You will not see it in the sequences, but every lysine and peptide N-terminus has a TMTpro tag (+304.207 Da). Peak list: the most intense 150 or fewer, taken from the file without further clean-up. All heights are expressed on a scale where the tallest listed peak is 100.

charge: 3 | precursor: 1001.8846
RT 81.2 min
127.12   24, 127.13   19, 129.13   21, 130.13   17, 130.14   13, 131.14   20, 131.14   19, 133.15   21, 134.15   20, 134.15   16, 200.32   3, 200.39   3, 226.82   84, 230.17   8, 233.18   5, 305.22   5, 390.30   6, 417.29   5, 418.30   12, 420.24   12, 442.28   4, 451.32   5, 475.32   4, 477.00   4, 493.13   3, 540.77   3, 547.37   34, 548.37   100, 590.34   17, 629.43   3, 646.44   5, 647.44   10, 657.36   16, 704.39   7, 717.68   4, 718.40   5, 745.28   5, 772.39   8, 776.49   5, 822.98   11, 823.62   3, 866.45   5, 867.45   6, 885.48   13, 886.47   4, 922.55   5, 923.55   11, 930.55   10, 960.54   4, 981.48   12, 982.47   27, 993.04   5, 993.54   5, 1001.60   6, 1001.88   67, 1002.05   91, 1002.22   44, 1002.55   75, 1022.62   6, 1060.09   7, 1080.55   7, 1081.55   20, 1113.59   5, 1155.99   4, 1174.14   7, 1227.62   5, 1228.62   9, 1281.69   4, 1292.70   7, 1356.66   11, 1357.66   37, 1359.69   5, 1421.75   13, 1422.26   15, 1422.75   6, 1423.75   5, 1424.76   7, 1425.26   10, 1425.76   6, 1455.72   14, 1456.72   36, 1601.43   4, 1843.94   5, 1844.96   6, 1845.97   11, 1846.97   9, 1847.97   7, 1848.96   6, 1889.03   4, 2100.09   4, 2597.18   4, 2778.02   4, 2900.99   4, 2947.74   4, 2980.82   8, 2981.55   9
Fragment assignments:
442.28 y4
657.36 y6
772.39 y7
885.48 y8
1113.59 y10
822.98 y12++
1292.70 y20++
420.24 b1
718.40 b4
960.54 b6
1359.69 b9
1060.09 b13++
1174.14 b15++
1281.69 b17++
1889.03 y14-H2O
1227.62 b8-NH3
1001.88 p+++
305.22 whole tag
127.12 reporter
127.13 reporter
129.13 reporter
130.13 reporter
130.14 reporter
131.14 reporter
131.14 reporter
133.15 reporter
134.15 reporter
134.15 reporter
1002.22 p+++ M+1
1002.55 p+++ M+2
Best hit: DIQGLEHFDKVIDIDQSPIGR 90%
Modifications: only the fixed ones | Formula: C121[13C]14H217N31[15N]4O41 | Theoretical neutral mass: 3002.6322 Da | Mass error: -0.1 ppm | Matched intensity: 38% | Bonds covered: 9 of 20 | Residues the ladder does not order: I2-G4, L5-E6, H7-D9, K10-V11, I12-D13, Q16-S17, P18-R21
Likely co-fragmented peptide: LGDNYDVFEVPK/2 at m/z 1002.55, with y1 451.32, b2 475.32, y2 548.37, b3 590.34, y3 647.44, b4 704.39, y4 776.49, b5 867.45, y5 923.55, b6 982.47, y6 1022.62, b7 1081.55, b8 1228.62, b9 1357.66, b10 1456.72

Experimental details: Proteins were digested with trypsin. Acquisition was done on Orbitrap Fusion Lumos.